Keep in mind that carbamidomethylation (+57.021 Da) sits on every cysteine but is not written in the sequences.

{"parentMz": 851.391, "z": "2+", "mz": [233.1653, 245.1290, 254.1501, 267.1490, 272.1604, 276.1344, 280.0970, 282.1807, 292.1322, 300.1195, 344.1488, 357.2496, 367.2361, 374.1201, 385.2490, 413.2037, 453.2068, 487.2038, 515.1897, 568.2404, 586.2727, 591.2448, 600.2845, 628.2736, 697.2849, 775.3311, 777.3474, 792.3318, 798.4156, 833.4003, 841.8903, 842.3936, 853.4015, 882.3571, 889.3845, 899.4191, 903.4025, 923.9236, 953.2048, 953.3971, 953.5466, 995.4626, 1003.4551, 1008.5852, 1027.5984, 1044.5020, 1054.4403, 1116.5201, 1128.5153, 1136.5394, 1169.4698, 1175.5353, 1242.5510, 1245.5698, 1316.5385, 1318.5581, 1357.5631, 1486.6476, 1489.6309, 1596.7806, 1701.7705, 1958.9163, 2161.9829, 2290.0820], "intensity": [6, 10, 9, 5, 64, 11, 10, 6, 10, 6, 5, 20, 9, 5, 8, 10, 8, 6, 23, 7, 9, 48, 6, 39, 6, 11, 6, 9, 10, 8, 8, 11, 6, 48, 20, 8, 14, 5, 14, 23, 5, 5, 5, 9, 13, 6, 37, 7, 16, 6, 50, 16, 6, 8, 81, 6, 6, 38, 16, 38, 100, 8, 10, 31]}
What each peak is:
mz,ion
792.33,y6
889.38,y7 +P
1116.52,y9 +LN
1245.57,y10 +E
1489.63,y12 +DE
586.27,b5
1357.56,y11-NH3
842.39,precursor-H2O++
1701.77,precursor
Ranked matches:
* VIDEELNPHWGETY 0.75
Precursor neutral mass: 1700.767 Da

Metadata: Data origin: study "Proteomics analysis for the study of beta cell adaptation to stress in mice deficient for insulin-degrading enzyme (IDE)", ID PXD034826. Sample: Mus musculus. The study asks how deficiency of insulin-degrading enzyme (IDE) affects protein homeostasis and the unfolded protein response in pancreatic beta cells. Islets from three IDE knockout and three wild-type non-obese diabetic (NOD) mice were compared by label-free proteomics, each sample injected three times. Experimental condition: strain: NOD; material: pancreatic islets. The peptides come from proteins digested with trypsin. The instrument was timsTOF. These are deconvoluted peaks, so an ion of higher charge, the precursor included, can appear at its 1+ m/z.